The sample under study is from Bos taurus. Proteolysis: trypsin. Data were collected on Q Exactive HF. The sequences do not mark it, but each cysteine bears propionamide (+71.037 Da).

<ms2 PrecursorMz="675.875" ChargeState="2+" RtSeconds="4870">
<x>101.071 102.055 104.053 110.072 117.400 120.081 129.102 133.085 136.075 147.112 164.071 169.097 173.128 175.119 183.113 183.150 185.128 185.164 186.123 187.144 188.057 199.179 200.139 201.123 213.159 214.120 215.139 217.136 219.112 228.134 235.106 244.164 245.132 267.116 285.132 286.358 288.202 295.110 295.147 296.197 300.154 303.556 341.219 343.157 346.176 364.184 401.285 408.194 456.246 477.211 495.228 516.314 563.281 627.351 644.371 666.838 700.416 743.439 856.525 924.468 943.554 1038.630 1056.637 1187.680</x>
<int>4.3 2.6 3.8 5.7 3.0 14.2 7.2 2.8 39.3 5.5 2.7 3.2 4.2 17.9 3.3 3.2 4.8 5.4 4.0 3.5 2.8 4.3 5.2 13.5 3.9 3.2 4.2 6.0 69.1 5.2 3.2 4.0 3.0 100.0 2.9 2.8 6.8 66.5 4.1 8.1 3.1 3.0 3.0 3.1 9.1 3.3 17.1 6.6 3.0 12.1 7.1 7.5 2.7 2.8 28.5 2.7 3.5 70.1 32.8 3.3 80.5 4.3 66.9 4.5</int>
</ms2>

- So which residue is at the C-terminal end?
  Residue: arginine (R).

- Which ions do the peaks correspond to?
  {"y1 +R": 175.12, "y2 +L": 288.20, "y3 +I": 401.29, "y4 +D": 516.31, "y5 +Q": 644.37, "y6 +V": 743.44, "y7 +I": 856.53, "y8 +S": 943.55, "y9 +L": 1056.64, "y10 +M": 1187.68, "b2 +YM": 295.11, "b3 +L": 408.19, "b4 +S": 495.23, "y5-NH3": 627.35, "y9-H2O": 1038.63, "b4-H2O": 477.21, "a2": 267.12, "LS-CO internal": 173.13, "LS-H2O internal": 183.11, "IV-CO internal": 185.16, "VQ-CO internal": 200.14, "LS internal": 201.12, "IV internal": 213.16, "ML-CO internal": 217.14, "VQ internal": 228.13, "ML internal": 245.13, "IVQ internal": 341.22, "IVQD internal": 456.25, "immonium Q": 101.07, "immonium M": 104.05, "immonium Y": 136.08}

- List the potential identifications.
  YMLSIVQDILR (firm, 99%)

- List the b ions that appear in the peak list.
  b2, b3 and b4.

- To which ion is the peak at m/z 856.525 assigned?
  m/z 856.525 is due to y7, that is, the last 7 residues (IVQDILR), charge 1+.